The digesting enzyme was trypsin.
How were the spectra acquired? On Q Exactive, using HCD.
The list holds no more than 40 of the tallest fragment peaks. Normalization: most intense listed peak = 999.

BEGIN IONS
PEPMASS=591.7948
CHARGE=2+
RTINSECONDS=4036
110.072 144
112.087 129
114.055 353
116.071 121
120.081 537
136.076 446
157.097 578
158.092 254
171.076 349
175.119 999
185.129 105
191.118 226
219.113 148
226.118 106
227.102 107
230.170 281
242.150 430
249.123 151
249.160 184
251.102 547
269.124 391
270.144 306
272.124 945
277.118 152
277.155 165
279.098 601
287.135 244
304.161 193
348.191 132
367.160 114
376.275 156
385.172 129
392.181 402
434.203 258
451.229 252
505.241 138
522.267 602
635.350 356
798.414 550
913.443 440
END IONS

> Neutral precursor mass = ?
The value is 1181.575 Da, the product of (m/z − 1.00728) and 2.

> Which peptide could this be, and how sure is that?
[+42.0106]-AGVDYLAFER (0.99)

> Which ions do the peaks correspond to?
immonium R-NH3 (112.087), b1 (114.055), immonium F (120.081), immonium Y (136.076), int. GV (157.097), y1-NH3 (158.092), b2 (171.076), y1 (175.119), int. LA (185.129), int. AF-CO (191.118), int. AF (219.113), a3 (242.150), int. FE-CO (249.123), int. YL-CO (249.160), int. DY-CO (251.102), b3 (270.144), int. GVD (272.124), int. FE (277.118), int. YL (277.155), int. DY (279.098), y2-NH3 (287.135), y2 (304.161), int. YLA (348.191), b4-H2O (367.160), b4 (385.172), int. DYL (392.181), y3-NH3 (434.203), y3 (451.229), y4-NH3 (505.241), y4 (522.267), y5 (635.350), y6 (798.414), y7 (913.443)

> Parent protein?
Acyl-coenzyme A oxidase (KIW84_025163, A0A9D5BAB3, Pisum sativum), residues 2 to 11.

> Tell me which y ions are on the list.
y1, y2, y3, y4, y5, y6 and y7.